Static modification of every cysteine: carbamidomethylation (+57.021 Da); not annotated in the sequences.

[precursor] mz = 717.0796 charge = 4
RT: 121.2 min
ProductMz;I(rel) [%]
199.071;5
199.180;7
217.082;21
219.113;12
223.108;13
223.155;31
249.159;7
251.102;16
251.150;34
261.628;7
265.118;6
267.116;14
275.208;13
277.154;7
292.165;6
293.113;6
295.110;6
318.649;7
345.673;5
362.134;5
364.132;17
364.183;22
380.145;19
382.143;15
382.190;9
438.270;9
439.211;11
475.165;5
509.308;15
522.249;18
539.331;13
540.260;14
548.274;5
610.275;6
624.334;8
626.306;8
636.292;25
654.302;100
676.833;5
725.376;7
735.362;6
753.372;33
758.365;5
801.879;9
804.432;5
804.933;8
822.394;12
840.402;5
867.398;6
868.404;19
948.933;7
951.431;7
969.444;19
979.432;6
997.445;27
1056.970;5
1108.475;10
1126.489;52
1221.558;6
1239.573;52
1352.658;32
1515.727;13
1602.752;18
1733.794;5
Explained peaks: y2 = 275.208, y3 = 438.270, y4 = 509.308, y5 = 624.334, y7 = 868.404, y8 = 997.445, y9 = 1126.489, y10 = 1239.573, y11 = 1352.658, y11 2+ = 676.833, y12 = 1515.727, y12 2+ = 758.365, y13 = 1602.752, y13 2+ = 801.879, y14 = 1733.794, y14 2+ = 867.398, y15 2+ = 948.933, b2 = 251.150, b3 = 382.190, b4 = 439.211, b5 = 540.260, b6 = 654.302, b7 = 753.372, b8 = 840.402, b9 = 969.444, b18 2+ = 1056.970, y8-H2O = 979.432, y9-H2O = 1108.475, y10-H2O = 1221.558, b3-H2O = 364.183, b5-H2O = 522.249, b5-H2O 2+ = 261.628, b6-H2O = 636.292, b6-H2O 2+ = 318.649, b7-H2O = 735.362, b8-H2O = 822.394, b9-H2O = 951.431, a2 = 223.155, a6 = 626.306, a7 = 725.376, SE-H2O internal = 199.071, SE internal = 217.082, SY-CO internal = 223.108, YL-CO internal = 249.159, SY internal = 251.102, EY-CO internal = 265.118, YM-CO internal = 267.116, YL internal = 277.154, YK internal = 292.165, EY internal = 293.113, YM internal = 295.110, SEY-H2O internal = 362.134, YMS-H2O internal = 364.132, SEY internal = 380.145, YMS internal = 382.143
Best match: HIMGTNVSEYMSYLLEEDEDAYKK, probability 0.99
Molecular formula: C125H189N29O44S2
Precursor error: +0.3 ppm
Share of listed intensity explained: 93%
Measured neutral mass: 2864.289 Da

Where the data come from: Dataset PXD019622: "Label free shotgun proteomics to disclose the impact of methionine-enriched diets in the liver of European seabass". Source species: Dicentrarchus labrax. Sample conditions: material: liver; time: 85 days of feeding. For digestion, trypsin was used. Note that the instrument was Q Exactive.